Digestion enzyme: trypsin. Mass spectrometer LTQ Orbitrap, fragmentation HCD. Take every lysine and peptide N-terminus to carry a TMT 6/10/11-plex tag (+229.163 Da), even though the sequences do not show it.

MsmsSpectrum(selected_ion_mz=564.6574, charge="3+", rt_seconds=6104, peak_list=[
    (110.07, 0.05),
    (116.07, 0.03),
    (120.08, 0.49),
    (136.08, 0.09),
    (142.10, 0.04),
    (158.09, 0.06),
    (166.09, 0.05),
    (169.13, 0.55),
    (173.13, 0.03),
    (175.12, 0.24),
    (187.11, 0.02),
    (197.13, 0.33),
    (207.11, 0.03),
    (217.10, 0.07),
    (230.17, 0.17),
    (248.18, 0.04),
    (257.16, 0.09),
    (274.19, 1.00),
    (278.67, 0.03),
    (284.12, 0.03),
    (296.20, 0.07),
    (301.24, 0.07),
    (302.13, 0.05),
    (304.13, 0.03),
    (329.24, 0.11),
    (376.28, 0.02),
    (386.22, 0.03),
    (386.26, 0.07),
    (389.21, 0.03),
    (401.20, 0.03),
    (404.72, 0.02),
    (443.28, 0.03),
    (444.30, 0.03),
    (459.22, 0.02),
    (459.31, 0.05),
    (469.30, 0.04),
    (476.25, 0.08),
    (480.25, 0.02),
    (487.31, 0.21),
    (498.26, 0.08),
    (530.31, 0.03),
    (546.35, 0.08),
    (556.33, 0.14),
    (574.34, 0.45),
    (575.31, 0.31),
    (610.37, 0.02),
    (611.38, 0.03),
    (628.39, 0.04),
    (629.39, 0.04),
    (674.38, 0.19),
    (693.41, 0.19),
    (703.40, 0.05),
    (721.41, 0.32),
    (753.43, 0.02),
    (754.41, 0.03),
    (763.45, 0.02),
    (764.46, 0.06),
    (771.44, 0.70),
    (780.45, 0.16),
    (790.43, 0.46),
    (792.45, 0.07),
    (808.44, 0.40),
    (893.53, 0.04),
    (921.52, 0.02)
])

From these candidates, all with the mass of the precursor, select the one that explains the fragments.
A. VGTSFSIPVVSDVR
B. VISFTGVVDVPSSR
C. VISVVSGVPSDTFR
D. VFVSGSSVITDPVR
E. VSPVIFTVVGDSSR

Option A, VGTSFSIPVVSDVR. Matched b and y ions per candidate: 15 for A, 2 for B, 2 for C, 3 for D and 2 for E.

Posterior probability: 0.99
Interpreted peaks:
Imm-F 120.08
y1-NH3 158.09
int(PV-CO) 169.13
y1 175.12
int(VS) 187.11
int(PV) 197.13
intact tag 230.17
y2-NH3 257.16
y2 274.19
int(VSD-H2O) 284.12
int(PVV) 296.20
a1 301.24
int(VSD) 302.13
b1 329.24
y7^2 386.22
b2 386.26
y3 389.21
int(VVSD) 401.20
y4-NH3 459.22
a3 459.31
b3-H2O 469.30
y4 476.25
b3 487.31
int(PVVSD) 498.26
a4 546.35
b4-H2O 556.33
b4 574.34
y5 575.31
y6 674.38
a5 693.41
b5-H2O 703.40
b5 721.41
y7-H2O 753.43
y7-NH3 754.41
y7 771.44
a6 780.45
b6-H2O 790.43
b6 808.44
a7 893.53
b7 921.52